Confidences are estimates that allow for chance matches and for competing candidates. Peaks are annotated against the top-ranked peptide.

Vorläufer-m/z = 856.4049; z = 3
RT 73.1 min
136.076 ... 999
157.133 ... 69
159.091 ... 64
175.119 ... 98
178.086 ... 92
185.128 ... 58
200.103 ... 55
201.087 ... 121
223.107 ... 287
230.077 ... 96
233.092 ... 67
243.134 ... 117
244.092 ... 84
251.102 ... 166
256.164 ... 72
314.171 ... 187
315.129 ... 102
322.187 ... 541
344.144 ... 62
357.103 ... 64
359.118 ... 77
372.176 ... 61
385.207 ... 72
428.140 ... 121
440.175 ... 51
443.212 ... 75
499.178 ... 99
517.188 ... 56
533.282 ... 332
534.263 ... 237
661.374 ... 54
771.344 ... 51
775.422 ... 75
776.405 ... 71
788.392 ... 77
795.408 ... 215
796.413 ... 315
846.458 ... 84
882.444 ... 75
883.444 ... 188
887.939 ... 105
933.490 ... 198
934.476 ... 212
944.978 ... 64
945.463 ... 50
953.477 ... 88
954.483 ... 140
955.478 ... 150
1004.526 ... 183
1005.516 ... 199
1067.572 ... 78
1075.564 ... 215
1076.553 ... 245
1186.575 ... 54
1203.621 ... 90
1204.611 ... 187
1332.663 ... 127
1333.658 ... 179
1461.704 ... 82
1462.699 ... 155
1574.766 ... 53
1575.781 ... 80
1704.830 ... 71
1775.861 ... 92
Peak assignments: y1 (175.119), y2 (322.187), y4 (533.282), y5 (661.374), y6 (775.422), y7 (846.458), y8 (933.490), y9 (1004.526), y10 (1075.564), y11 (1204.611), y12 (1333.658), y13 (1462.699), y14 (1575.781), y14^2 (788.392), y15 (1704.830), y16 (1775.861), y17^2 (944.978), b2 (251.102), b2-18 (233.092), a2 (223.107), internal AL-28 (157.133), internal AL (185.128), internal GAA (200.103), internal AE (201.087), internal ND (230.077), internal EL (243.134), internal DGA (244.092), internal AAL (256.164), internal LAE (314.171), internal DGAA (315.129), internal ELE (372.176), internal ALAE (385.207), internal AELE (443.212), Y immonium (136.076)
Sequences that fit:
1. YSNDGAALAELEEQ[Deamidated]AASANKPNFR | fairly confident, 85%
2. YSN[Deamidated]DGAALAELEEQAASANKPNFR | doubtful, 10%
The fragments leave the site open.
PTMs: deamidation on Q14
Calculated monoisotopic mass: 2566.1936 Da
Matched intensity: 60%
Bond coverage: 17 of 23
Source protein: A-kinase anchor protein 4 (AKAP4, Q5JQC9)
Position in protein: 714-737
Precursor neutral mass: 2566.193 Da
Residues the ladder does not order: Y1-S2, N3-A7, P21-N22

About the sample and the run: Species: Homo sapiens. Sample conditions: clinical group: histologically normal; time: adult; material: testis; extract: basic reversed-phase peptide fractionation; method: basic reversed-phase fractionation, LTQ Orbitrap Elite; fraction: 02. Protein cleavage by trypsin. Fragmentation: HCD.